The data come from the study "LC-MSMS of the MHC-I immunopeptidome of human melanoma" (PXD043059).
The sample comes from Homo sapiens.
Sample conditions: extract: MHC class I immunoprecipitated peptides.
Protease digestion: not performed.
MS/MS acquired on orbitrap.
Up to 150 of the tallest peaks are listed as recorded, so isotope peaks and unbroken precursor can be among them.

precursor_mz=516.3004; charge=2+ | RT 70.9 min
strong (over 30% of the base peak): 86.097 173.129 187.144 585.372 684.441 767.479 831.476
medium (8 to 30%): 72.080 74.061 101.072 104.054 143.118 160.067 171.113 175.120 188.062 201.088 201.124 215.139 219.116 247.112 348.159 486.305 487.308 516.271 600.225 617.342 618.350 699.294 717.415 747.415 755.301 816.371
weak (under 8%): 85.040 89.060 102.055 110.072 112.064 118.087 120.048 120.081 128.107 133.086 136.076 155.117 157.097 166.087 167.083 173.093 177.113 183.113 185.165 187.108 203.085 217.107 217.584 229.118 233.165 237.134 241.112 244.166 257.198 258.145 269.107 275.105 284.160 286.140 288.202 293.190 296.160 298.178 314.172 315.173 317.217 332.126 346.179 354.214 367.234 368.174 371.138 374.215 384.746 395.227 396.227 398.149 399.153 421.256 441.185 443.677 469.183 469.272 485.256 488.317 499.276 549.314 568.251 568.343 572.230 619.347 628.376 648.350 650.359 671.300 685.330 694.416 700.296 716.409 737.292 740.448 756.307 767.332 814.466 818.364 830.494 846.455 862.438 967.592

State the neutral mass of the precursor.
Taking the proton mass 1.00728 off the m/z and then multiplying by 2 gives 1030.586 Da.

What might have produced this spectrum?
1. TVM[Oxidation]VPSLLR	98%

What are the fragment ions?
imm V at 72.080 | a1+ at 74.061 | imm L/I at 86.097 | imm M at 104.054 | a2+ at 173.129 | y1+ at 175.120 | b2-H2O+ at 183.113 | b2+ at 201.124 | internal VM[Oxidation]-CO at 219.116 | internal VM[Oxidation] at 247.112 | b3-CH4SO+ at 284.160 | y2+ at 288.202 | y5++ at 293.190 | internal PSL at 298.178 | internal VM[Oxidation]V at 346.179 | b3+ at 348.159 | y5-NH3+ at 568.343 | y5+ at 585.372 | y6+ at 684.441 | y7-CH4SO+ at 767.479 | y7+ at 831.476

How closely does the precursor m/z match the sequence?
The error is +1.7 ppm relative to the theoretical m/z of 516.2995.

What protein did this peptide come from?
Mid1-interacting protein 1 (MID1IP1, Q9NPA3), residues 31 to 39.

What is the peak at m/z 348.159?
That peak, m/z 348.159, is b3+: the first 3 residues (TVM), charge 1+.

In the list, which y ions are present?
y1, y2, y5, y6 and y7.